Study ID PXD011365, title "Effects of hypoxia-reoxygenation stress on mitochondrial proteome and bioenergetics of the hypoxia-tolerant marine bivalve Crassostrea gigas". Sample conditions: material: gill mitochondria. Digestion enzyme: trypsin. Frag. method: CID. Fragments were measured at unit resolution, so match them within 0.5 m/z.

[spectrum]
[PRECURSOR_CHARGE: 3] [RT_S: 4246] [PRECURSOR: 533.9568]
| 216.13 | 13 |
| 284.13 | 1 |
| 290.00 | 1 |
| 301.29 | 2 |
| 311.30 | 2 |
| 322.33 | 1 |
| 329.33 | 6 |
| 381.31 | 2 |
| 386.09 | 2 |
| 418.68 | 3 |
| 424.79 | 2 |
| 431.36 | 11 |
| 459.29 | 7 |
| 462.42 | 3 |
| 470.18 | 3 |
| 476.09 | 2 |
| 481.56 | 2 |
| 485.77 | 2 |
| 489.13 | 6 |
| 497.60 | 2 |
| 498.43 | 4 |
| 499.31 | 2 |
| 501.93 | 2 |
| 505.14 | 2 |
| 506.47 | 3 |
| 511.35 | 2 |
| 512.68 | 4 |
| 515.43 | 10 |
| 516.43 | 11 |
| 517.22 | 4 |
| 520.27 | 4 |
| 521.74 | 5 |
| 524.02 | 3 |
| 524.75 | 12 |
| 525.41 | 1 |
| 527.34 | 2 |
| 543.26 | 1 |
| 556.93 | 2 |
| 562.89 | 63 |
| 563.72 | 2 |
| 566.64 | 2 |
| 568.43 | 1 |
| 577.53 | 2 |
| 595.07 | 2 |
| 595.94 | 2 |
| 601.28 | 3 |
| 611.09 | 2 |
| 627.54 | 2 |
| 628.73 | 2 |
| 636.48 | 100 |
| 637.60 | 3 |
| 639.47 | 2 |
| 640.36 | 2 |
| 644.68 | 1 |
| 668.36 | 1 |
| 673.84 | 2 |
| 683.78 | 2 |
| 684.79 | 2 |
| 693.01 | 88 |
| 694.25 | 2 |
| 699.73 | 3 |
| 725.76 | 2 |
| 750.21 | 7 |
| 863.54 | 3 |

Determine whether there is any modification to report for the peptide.
The answer is no.

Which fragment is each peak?
y_4 at 520.27; y_6++ at 381.31; y_9++ at 562.89; y_10++ at 636.48; y_11++ at 693.01; y_12++ at 750.21; b_2 at 216.13; b_3 at 329.33; b_4-NH3 at 459.29; a_3 at 301.29

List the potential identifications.
TNIFFDTIKFTPR (99%)

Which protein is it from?
Glycine cleavage system P protein (A0A8W8JE63), residues 419 to 431.